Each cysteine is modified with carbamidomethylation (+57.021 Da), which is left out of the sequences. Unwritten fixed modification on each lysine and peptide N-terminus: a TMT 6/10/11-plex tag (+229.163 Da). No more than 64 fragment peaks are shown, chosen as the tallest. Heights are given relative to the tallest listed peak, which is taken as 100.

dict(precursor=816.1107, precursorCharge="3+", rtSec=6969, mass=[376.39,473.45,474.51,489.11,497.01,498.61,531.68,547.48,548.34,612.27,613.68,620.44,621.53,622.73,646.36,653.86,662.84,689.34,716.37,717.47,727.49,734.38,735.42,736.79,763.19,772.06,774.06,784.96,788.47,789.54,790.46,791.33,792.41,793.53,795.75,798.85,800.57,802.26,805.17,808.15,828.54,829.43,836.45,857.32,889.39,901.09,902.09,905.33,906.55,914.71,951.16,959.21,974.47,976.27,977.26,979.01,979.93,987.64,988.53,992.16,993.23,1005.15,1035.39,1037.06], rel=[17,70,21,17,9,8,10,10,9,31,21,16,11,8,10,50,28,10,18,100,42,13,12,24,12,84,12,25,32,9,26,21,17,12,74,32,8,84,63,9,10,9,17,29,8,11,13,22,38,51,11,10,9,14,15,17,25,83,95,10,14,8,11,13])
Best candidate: EQLHVSAVETFANGNFPK - high, 99%
Matched intensity: 18%
Bonds covered: 7 of 17
Protein match: Tetratricopeptide repeat protein 38 (TTC38, Q5R3I4)
Protein's organism: Homo sapiens
Precursor neutral mass: 2445.310 Da
Ions assigned:
mz,ion
473.45,y2
474.51,y2 M+1
547.48,b8(2+)
612.27,b9(2+)
620.44,y3
716.37,y4-H2O
734.38,y4
828.54,b13(2+)
836.45,b5
987.64,b16(2+)

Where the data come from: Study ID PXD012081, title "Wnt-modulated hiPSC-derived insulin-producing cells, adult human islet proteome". Source species: Homo sapiens. Sample conditions: run type: fraction series; material: hiPSC-derived pancreatic endocrine cells and adult pancreatic islets (mixed in TMT pool); extract: basic pH reversed-phase peptide fraction. Protease: trypsin. The spectra come from Orbitrap Fusion, and fragmentation was by CID. Fragment tolerance: 0.5 m/z.